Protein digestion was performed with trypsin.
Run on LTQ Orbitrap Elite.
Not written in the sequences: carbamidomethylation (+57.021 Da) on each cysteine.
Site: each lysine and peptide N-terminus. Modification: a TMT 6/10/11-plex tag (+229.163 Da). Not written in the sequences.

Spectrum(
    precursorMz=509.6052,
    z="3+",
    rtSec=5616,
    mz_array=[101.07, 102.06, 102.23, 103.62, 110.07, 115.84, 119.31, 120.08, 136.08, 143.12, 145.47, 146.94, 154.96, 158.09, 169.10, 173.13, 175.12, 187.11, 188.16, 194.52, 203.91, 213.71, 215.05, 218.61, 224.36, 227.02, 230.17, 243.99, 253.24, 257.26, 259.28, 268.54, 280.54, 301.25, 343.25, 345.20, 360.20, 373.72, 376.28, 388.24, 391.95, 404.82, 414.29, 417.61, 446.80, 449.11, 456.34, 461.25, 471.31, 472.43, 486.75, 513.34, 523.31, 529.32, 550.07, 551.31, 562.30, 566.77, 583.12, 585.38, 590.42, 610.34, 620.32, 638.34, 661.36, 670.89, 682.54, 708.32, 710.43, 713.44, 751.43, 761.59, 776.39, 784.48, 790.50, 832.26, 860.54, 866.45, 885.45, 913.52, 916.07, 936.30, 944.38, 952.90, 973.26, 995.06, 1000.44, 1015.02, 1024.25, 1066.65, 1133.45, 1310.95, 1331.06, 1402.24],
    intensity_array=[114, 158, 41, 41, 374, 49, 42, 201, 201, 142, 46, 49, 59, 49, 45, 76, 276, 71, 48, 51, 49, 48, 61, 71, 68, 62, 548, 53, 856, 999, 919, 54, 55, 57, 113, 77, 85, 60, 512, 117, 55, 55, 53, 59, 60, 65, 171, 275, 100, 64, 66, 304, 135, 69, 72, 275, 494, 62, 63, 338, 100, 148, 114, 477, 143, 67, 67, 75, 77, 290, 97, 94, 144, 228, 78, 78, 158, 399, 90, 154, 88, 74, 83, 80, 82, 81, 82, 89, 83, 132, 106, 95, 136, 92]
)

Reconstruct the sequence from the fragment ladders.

A neutral mass of 1525.794 Da follows from the precursor at m/z 509.6052 with charge 3+.

The y-ion series, read from the C-terminus, with a start of 19.018 (water plus a proton):
y1 175.12: +156.10 = R
y3 360.20: +185.08 = perhaps A + N, or G + Q (order unknown)
y4 461.25: +101.05 = T
y5 562.30: +101.05 = T
y6 661.36: +99.06 = V
y7 776.39: +115.03 = D
MH+ - last y ion: 750.41 = a gap that this step does not resolve

b series | from N-terminus | start H+ (1.007):
b2 388.24: +387.23 = perhaps A + S, or G + T, after taking off the terminal +229.16 (order unknown)
b3 551.31: +163.07 = Y
b4 638.34: +87.03 = S
b5 751.43: +113.09 = L/I
b6 866.45: +115.02 = D

Result: [gap 387.23]YSLDVTT[gap 185.08]R, incomplete where a mass is shown. Read L as L or I.

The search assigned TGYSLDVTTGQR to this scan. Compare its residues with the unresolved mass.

387.23 = (tmt)-TG (calculated 387.232)
185.08 = GQ (calculated 185.080)
Its calculated mass is 1525.794 Da, and the precursor gives 1525.794.

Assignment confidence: 99%
Assigned peaks:
ion	m/z
immonium Q	101.07
immonium Y	136.08
y1-NH3	158.09
y1	175.12
cleaved tag	230.17
y3	360.20
b2	388.24
y4	461.25
a3	523.31
b3	551.31
y5	562.30
a4	610.34
b4-H2O	620.32
b4	638.34
y6	661.36
b5	751.43
y7	776.39
b6	866.45